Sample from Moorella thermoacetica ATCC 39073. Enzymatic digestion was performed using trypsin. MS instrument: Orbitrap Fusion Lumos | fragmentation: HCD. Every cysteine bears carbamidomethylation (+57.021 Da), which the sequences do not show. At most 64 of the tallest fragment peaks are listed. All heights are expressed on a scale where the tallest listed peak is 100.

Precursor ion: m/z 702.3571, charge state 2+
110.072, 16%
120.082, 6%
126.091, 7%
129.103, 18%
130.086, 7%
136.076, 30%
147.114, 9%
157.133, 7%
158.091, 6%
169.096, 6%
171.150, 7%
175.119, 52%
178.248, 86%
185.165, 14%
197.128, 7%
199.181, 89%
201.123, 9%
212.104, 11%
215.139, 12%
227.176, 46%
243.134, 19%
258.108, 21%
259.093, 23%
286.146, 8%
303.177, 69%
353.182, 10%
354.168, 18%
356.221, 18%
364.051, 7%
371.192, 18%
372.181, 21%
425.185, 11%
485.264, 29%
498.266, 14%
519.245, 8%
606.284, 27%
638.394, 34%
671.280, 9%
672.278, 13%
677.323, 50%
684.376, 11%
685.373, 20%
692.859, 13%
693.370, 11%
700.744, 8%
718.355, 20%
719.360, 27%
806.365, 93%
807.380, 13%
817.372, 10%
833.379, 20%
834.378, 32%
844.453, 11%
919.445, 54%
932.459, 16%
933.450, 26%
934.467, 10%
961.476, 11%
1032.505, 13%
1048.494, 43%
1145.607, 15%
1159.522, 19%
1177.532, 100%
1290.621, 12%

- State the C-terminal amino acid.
  R = arginine.

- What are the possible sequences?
  1) IIEEIEASTDQR | near certain

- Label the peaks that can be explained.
  158.091  y1-NH3
175.119  y1
199.181  a2
215.139  int(IE-CO)
227.176  b2
243.134  int(IE)
259.093  int(EE)
303.177  y2
356.221  b3
485.264  b4
606.284  y5
677.323  y6
806.365  y7
919.445  y8
1048.494  y9
1159.522  y10-H2O
1177.532  y10
1290.621  y11

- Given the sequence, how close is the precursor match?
  Theoretical m/z 702.3543; mass error +4.0 ppm.

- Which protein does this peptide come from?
  General substrate transporter (Moth_0632, Q2RKS8), residues 244 to 255.

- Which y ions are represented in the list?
  y1, y2, y5, y6, y7, y8, y9, y10 and y11.